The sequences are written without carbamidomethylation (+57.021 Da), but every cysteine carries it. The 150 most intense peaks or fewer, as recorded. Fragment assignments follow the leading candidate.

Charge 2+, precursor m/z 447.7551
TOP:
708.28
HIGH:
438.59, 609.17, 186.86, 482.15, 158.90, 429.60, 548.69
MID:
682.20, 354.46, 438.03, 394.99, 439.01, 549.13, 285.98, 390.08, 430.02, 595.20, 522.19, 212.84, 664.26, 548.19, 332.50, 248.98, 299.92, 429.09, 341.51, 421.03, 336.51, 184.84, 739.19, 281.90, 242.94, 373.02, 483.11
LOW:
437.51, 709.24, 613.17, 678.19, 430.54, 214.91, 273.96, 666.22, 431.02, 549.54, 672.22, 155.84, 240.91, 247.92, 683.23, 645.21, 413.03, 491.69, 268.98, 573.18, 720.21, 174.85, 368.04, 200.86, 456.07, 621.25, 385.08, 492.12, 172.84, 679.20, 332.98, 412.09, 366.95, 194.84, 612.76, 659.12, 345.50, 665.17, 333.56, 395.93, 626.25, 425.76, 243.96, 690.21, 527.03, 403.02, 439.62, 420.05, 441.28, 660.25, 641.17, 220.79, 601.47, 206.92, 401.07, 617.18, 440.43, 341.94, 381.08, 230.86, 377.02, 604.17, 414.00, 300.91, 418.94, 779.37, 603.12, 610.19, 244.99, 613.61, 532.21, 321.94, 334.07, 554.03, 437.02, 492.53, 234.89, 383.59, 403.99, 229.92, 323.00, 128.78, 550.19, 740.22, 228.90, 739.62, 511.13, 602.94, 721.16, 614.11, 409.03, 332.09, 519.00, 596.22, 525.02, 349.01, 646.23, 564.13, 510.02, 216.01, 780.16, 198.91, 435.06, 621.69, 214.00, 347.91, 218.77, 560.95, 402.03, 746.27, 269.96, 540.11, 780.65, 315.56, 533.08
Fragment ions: y2 +VR (273.96), y3 +F (421.03), y4 +T (522.19), y5 +S (609.17), y6 +V (708.28), b2 +SV (186.86), b3 +V (285.98), b4 +S (373.02), b6 +TF (621.25), b7 +V (720.21), b5-H2O (456.07), a2 (158.90), prec-H2O++ (438.59), y5 isotope (610.19), y6 isotope (709.24), b7 isotope (721.16)
Match: SVVSTFVR, probability 0.99
PTMs: none | Formula: C40H67N11O12 | Share of listed intensity explained: 36% | Bonds covered: 6 of 7 | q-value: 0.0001 | Precursor neutral mass: 893.496 Da

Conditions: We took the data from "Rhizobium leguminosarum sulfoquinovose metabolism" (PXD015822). The sample analysed here came from Rhizobium cf. leguminosarum. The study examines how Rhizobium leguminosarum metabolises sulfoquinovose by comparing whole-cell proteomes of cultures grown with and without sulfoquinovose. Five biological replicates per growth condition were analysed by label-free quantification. Conditions of this sample: material: whole cell lysate; treatment: sulfoquinovose. Proteolytic enzyme: trypsin. Fragment spectra were generated by CID and measured on LTQ Orbitrap Elite. Low-resolution MS/MS; allow 0.5 m/z on fragment masses.